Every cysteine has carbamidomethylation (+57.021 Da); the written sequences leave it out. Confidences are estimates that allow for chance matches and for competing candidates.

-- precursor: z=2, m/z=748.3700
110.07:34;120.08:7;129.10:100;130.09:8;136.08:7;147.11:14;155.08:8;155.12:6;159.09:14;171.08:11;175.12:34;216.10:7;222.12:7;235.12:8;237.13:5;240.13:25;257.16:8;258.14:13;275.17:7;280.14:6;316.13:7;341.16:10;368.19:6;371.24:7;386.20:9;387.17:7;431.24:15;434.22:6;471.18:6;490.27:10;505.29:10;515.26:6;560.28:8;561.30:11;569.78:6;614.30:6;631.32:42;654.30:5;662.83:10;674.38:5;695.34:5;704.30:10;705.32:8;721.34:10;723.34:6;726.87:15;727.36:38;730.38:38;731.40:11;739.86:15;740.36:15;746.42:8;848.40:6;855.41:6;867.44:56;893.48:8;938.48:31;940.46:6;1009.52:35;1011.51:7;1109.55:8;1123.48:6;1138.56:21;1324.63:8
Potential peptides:
1) (+43.01)-KWEAAHVAEQQR (prob. 90%)
Mods: carbamylation on the N-terminus | Molecular formula: C64H98N22O20 | Calculated monoisotopic mass: 1494.7328 Da | Precursor mass error: -4.9 ppm | Bond coverage: 10 of 11 | Observed mass: 1494.725 Da
Annotation: {"867.44": "y7", "631.32": "y5", "730.38": "y6", "1009.52": "y9", "175.12": "y1", "110.07": "Imm-H", "938.48": "y8", "1138.56": "y10", "740.36": "precursor-17^2+ isotope", "431.24": "y3", "739.86": "precursor-17^2+", "159.09": "Imm-W", "662.83": "y11^2+", "341.16": "b2-17", "560.28": "y4", "387.17": "int(WEA)", "316.13": "int(WE)", "434.22": "y7^2+", "848.40": "b7-17", "280.14": "int(AAH)", "569.78": "y10^2+", "237.13": "int(HV)"}

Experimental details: Sample from Homo sapiens. Recorded for this sample: material: lung tissue; clinical group: lung squamous cell carcinoma tumor; method: label-free LC-MS/MS, Q Exactive, basic reversed-phase fractionation; fraction: bRPLC fraction 04. Ions fragmented via HCD.